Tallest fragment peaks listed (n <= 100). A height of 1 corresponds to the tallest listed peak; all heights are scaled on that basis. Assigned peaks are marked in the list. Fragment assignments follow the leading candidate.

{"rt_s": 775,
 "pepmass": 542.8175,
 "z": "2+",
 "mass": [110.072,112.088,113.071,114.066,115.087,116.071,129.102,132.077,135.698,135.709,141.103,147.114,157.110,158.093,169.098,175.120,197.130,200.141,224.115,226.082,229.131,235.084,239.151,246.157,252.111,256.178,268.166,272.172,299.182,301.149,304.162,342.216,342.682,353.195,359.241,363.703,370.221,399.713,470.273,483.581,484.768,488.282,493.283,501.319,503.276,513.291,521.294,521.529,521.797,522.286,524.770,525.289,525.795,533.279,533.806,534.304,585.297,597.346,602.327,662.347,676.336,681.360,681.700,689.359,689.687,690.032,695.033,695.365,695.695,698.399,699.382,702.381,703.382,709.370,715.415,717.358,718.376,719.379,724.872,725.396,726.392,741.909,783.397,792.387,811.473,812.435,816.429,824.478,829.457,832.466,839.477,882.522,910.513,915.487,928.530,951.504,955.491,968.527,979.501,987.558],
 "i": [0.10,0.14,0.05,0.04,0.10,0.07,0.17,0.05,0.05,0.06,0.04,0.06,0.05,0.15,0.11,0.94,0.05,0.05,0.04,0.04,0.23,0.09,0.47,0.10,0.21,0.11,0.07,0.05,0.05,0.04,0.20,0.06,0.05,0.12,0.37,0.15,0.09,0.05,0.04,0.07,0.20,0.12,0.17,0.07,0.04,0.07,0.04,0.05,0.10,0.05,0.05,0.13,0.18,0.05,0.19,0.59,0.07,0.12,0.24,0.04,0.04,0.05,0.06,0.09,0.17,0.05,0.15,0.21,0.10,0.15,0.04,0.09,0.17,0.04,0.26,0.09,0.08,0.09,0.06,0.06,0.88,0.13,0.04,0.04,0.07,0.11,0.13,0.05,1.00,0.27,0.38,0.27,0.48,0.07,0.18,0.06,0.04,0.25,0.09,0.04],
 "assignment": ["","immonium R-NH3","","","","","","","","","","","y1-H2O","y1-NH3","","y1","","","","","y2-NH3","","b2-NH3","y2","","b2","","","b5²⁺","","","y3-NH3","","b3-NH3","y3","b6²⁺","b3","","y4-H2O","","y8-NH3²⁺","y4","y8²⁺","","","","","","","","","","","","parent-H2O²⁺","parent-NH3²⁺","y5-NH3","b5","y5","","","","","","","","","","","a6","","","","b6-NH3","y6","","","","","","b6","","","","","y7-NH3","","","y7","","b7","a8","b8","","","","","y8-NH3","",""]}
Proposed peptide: VRNLNEIAR
Conf.: almost certain
Elemental formula: C45H81N17O14; Calculated mass: 1083.6149 Da; Error: +5.1 ppm; Measured neutral mass: 1083.620 Da; Order not fixed by the main ion series: none

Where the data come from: The material is from Desulfofundulus sp. TPOSR. The sample: strain: TPOSR (DSM 110707); genome: GCF_011393055.1; material: cells; treatment: lactate (20 mM) as electron donor; time: mid-exponential phase. Protease for the digest: trypsin. Measured on Orbitrap Exploris 480 (HCD).